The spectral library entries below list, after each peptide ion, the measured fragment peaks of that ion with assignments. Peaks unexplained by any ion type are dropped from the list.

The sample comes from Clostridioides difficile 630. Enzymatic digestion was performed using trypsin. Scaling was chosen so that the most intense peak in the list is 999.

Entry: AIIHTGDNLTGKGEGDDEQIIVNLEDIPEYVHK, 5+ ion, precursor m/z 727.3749
1) 546.307 [31] <y4>
2) 626.297 [74] <PEYVH internal>
3) 708.372 [81] <b7>
4) 754.394 [172] <y6-18>
5) 772.405 [999] <y6>
6) 804.402 [52] <b8-18>
7) 822.416 [196] <b8>
8) 867.481 [52] <y7-18>
9) 885.491 [323] <y7>
10) 907.502 [36] <a9>
11) 917.493 [56] <b9-18>
12) 935.503 [257] <b9>
13) 982.506 [60] <y8-18>
14) 1000.517 [367] <y8>
15) 1018.542 [261] <b10-18>
16) 1036.552 [177] <b10>
17) 1075.556 [57] <b11-18>
18) 1093.574 [65] <b11>
19) 1111.549 [138] <y9-18>
20) 1129.566 [341] <y9>
21) 1242.646 [23] <y10>
22) 1356.688 [72] <y11>
23) 1438.739 [22] <y12-17>
24) 1455.758 [233] <y12>
25) 1568.842 [396] <y13>
26) 1579.781 [78] <b16>
27) 1676.791 [46] <b17-18>
28) 1681.931 [132] <y14>
29) 1694.813 [177] <b17>
30) 1792.967 [46] <y15-17>
31) 1823.860 [45] <b18>
32) 1933.905 [248] <b19-18>
33) 1951.914 [660] <b19>
34) 2046.987 [74] <b20-18>
35) 2065.006 [180] <b20>
ID confidence: near certain, 99%